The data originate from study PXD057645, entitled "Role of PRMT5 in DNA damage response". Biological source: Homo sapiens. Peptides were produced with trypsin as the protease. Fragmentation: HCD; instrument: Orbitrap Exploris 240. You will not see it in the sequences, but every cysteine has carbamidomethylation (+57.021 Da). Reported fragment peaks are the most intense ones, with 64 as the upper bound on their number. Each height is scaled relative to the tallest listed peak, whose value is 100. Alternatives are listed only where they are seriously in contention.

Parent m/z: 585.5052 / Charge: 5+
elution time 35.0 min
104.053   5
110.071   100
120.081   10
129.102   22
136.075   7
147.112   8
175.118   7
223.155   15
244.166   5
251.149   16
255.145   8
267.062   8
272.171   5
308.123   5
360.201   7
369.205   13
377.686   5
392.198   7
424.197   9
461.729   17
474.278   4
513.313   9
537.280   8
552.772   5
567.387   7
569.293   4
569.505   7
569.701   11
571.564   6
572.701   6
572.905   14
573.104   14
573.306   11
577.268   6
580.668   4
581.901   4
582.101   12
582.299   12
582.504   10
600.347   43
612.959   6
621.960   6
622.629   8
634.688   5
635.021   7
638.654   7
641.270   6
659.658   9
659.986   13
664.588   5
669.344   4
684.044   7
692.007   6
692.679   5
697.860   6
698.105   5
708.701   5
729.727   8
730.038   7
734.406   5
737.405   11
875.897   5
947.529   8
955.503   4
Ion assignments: 175.118 -> y1 | 272.171 -> y2 | 513.313 -> y4 | 600.347 -> y5 | 737.405 -> y6 | 369.205 -> y6^2 | 947.529 -> y8 | 474.278 -> y8^2 | 634.688 -> y16^3 | 251.149 -> b2 | 641.270 -> b5 | 875.897 -> b14^2 | 621.960 -> b15^3 | 659.658 -> b16^3 | 692.007 -> b17^3 | 255.145 -> y2-NH3 | 360.201 -> y6-H2O^2 | 223.155 -> a2 | 572.701 -> p-CH4SO^5 | 581.901 -> p-H2O^5 | 582.101 -> p-NH3^5 | 104.053 -> Imm-M | 110.071 -> Imm-H | 120.081 -> Imm-F | 136.075 -> Imm-Y | 572.905 -> p-CH4SO^5 13C | 573.104 -> p-CH4SO^5 13C2 | 573.306 -> p-CH4SO^5 13C3 | 582.299 -> p-NH3^5 13C | 582.504 -> p-NH3^5 13C2 | 635.021 -> y16^3 13C
Sequence: HLEM[Oxidation]NPHFGSHRYQILPLHSQIPR (very strong)
Formula: C131H199N41O34S
Calculated mass: 2922.4824 Da
Cleavages seen: 12 of 23
Neutral mass: 2922.490 Da